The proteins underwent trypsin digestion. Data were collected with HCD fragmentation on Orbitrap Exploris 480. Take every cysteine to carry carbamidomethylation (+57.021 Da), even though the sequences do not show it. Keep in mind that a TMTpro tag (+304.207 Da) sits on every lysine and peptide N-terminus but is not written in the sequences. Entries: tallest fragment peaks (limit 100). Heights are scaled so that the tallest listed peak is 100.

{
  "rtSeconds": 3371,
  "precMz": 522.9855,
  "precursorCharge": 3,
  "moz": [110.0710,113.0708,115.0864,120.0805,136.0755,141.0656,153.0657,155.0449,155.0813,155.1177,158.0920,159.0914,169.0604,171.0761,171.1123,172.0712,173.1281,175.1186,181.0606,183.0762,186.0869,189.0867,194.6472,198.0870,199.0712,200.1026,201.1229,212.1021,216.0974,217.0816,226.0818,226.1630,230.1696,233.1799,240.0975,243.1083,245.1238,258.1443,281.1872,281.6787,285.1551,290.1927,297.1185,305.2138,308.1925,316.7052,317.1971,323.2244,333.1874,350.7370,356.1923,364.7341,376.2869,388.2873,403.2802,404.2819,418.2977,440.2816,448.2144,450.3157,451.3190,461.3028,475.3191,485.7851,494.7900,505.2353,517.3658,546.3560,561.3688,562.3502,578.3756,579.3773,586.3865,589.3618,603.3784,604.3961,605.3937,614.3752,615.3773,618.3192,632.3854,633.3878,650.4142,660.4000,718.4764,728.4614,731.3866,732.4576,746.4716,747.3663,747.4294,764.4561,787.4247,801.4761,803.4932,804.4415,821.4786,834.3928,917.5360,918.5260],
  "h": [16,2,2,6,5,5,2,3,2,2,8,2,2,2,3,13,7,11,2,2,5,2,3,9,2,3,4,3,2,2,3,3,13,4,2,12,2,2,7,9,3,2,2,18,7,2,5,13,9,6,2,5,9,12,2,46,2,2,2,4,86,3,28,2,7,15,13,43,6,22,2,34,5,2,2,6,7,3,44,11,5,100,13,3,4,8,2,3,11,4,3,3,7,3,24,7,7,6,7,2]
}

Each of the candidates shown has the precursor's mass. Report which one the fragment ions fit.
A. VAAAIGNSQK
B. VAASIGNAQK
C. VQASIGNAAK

(B)

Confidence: 0.99
Fragment assignments: internal NA-CO at 158.0920, internal IG at 171.1123, internal GN at 172.0712, internal SI-CO at 173.1281, internal NA at 186.0869, internal AQ at 200.1026, internal SI at 201.1229, y1(2+) at 226.1630, internal GNA at 243.1083, internal SIG at 258.1443, y2-NH3(2+) at 281.6787, internal IGN at 285.1551, y2(2+) at 290.1927, cleaved tag at 305.2138, y3-NH3(2+) at 317.1971, internal IGNA at 356.1923, a1 at 376.2869, b1 at 404.2819, y1 at 451.3190, b2 at 475.3191, b3 at 546.3560, y2-H2O at 561.3688, y2-NH3 at 562.3502, y2 at 579.3773, a4 at 605.3937, b4-H2O at 615.3773, b4 at 633.3878, y3 at 650.4142, a5 at 718.4764, b5-H2O at 728.4614, b5 at 746.4716, y4-NH3 at 747.4294, y4 at 764.4561, b6 at 803.4932, y5 at 821.4786, b7 at 917.5360